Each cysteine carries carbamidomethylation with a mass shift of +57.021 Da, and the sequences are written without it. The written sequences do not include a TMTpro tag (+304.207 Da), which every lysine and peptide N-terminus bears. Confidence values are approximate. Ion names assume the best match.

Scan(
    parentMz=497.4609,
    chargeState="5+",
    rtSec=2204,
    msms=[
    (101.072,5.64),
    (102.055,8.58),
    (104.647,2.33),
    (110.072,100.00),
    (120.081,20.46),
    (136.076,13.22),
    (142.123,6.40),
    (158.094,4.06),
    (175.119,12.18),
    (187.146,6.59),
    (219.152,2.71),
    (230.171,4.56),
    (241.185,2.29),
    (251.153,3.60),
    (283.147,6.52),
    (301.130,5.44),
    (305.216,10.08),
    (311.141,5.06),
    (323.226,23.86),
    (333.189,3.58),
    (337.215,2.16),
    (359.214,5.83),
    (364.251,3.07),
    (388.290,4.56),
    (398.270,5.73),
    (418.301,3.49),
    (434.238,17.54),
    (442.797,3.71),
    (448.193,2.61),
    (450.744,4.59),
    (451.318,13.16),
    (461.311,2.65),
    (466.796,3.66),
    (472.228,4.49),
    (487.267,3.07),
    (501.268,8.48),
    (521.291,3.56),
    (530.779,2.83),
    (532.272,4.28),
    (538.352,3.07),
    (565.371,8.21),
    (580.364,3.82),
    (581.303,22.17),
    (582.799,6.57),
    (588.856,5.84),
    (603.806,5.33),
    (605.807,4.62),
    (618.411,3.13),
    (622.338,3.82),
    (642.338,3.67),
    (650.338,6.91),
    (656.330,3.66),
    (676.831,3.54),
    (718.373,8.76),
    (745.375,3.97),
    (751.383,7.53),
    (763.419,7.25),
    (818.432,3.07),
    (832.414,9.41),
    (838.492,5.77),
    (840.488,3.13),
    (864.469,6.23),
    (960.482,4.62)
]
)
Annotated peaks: 175.119 -> y1 +R, 333.189 -> y3 +SA, 434.238 -> y4 +T, 581.303 -> y5 +F, 718.373 -> y6 +H, 832.414 -> y7 +N, 960.482 -> y8 +Q, 603.806 -> y10(2+) +FV, 418.301 -> b1 +I, 864.469 -> b5, 158.094 -> y1-17, 472.228 -> y8-17(2+), 676.831 -> y11-17(2+), 251.153 -> int. LH, 283.147 -> int. YF-28, 301.130 -> int. HY, 311.141 -> int. YF, 101.072 -> immonium Q, 102.055 -> immonium E, 110.072 -> immonium H, 120.081 -> immonium F, 136.076 -> immonium Y, 305.216 -> tag ion
Candidate sequences:
- ITSEELHYFVQNHFTSAR (high)
Modified residues: only the fixed ones; Chemical formula: C106[13C]7H168N28[15N]2O33; Calculated monoisotopic mass: 2482.2566 Da; Intensity explained: 58%; Cleavages seen: 10 of 17; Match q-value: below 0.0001; Protein: Cytochrome b-c1 complex subunit 2, mitochondrial (Uqcrc2, Q9DB77); Location: 200-217; Residues whose order the peaks leave open: T2-E5, L6-Y8, F9-V10, S16-A17

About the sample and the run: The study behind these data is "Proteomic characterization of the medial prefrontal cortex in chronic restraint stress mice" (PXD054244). Material from Mus musculus was analysed. Sample conditions: material: medial prefrontal cortex. Cleavage enzyme: trypsin. Instrument for these spectra: Orbitrap Fusion Lumos.